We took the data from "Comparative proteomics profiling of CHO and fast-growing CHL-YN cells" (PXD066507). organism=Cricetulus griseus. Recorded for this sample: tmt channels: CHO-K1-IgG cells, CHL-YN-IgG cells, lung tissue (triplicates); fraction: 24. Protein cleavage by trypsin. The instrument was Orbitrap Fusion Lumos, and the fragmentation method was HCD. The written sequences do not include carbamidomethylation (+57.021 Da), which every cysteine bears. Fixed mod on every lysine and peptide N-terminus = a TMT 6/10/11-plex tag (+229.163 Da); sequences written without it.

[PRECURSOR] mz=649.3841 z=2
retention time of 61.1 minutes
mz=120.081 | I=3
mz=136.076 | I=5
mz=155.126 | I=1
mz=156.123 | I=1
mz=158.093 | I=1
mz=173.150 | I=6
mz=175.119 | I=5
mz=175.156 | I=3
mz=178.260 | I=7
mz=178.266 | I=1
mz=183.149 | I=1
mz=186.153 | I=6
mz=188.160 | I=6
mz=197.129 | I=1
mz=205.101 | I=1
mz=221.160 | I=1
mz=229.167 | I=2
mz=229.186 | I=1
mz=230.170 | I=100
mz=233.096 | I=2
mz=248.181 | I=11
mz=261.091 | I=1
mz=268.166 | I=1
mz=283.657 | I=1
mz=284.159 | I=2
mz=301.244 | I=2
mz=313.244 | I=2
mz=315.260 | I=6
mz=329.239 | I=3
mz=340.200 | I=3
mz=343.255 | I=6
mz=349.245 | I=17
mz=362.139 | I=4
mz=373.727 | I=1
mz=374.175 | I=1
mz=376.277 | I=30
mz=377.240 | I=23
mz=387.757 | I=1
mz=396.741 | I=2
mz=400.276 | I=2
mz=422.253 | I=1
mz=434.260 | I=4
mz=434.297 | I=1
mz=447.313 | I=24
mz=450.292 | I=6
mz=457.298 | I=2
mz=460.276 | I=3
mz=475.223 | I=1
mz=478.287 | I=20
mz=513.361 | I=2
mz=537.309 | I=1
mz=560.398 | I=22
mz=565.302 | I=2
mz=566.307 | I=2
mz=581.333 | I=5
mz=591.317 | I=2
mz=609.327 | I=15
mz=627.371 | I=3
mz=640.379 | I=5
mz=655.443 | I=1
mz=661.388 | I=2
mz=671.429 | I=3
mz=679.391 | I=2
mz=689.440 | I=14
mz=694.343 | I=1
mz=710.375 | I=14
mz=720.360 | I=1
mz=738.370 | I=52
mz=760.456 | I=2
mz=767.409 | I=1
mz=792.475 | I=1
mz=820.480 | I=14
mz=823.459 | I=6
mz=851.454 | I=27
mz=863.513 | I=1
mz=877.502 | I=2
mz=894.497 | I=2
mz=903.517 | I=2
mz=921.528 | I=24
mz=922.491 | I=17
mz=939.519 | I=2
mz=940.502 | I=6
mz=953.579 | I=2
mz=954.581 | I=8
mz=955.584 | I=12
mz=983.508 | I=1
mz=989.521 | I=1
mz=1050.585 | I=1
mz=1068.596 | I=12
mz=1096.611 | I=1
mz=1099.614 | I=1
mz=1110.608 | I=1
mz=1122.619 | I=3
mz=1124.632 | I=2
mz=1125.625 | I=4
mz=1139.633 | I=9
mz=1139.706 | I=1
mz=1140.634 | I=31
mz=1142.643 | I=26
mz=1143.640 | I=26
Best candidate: FTMELAK
Reliability: 99%
Modifications: only the fixed ones
Precursor error: +1.5 ppm
Bonds covered: 6 of 6
Protein: Glutamate dehydrogenase 1, mitochondrial (Glud1, A0A8C2MML4)
Position in protein: 205-211
Taxon: Cricetulus griseus
Marked peaks:
376.277  y1
447.313  y2
560.398  y3
689.440  y4
820.480  y5
921.528  y6
377.240  b1
478.287  b2
609.327  b3
738.370  b4
851.454  b5
922.491  b6
671.429  y4-H2O
903.517  y6-H2O
460.276  b2-H2O
591.317  b3-H2O
720.360  b4-H2O
349.245  a1
450.292  a2
581.333  a3
710.375  a4
823.459  a5
894.497  a6
640.379  prec-H2O++
205.101  int. TM-CO
233.096  int. TM
261.091  int. ME
362.139  int. TME
374.175  int. MEL
475.223  int. TMEL
120.081  immonium F
230.170  intact tag